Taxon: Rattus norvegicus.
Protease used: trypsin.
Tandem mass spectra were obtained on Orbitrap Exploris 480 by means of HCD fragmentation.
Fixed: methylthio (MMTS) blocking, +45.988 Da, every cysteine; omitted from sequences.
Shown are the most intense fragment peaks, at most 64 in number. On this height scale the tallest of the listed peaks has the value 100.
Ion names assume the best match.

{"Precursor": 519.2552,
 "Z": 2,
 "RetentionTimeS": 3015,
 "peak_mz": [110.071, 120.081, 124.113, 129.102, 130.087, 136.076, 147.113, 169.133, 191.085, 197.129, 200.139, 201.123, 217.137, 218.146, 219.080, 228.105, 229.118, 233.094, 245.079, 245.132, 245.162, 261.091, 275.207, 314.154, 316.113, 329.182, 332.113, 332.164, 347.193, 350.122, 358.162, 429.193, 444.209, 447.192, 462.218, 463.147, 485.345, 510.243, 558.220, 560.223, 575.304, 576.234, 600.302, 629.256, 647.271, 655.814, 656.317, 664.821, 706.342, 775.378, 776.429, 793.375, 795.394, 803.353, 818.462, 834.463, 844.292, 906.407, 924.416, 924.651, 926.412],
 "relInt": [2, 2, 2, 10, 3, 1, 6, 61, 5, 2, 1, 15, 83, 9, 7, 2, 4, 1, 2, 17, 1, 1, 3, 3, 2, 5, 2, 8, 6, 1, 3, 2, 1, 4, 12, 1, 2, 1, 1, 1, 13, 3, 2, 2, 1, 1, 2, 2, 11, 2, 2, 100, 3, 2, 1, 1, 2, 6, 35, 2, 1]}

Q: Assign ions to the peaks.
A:
m/z 147.113: y1 +K
m/z 347.193: y3 +EA
m/z 462.218: y4 +D
m/z 575.304: y5 +I
m/z 706.342: y6 +M
m/z 793.375: y7 +S
m/z 924.416: y8 +M
m/z 245.132: b2 +IM
m/z 332.164: b3 +S
m/z 129.102: y1-H2O
m/z 130.087: y1-NH3
m/z 200.139: y2-H2O
m/z 201.123: y2-NH3
m/z 329.182: y3-H2O
m/z 444.209: y4-H2O
m/z 906.407: y8-H2O
m/z 314.154: b3-H2O
m/z 217.137: a2
m/z 191.085: int(MS-CO)
m/z 219.080: int(MS)
m/z 229.118: int(ID)
m/z 245.079: int(DE)
m/z 316.113: int(DEA)
m/z 350.122: int(MSM)
m/z 358.162: int(IDE)
m/z 447.192: int(SMID)

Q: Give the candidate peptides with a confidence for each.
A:
* IMSMIDEAK: 0.99

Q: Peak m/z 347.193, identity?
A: At m/z 347.193: y3, corresponding to the last 3 residues (EAK), charge 1+.

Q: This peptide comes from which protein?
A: Apolipoprotein A-I (Apoa1, P04639), residues 246 to 254.

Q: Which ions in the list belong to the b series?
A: b2 and b3.

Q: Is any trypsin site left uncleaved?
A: No, none.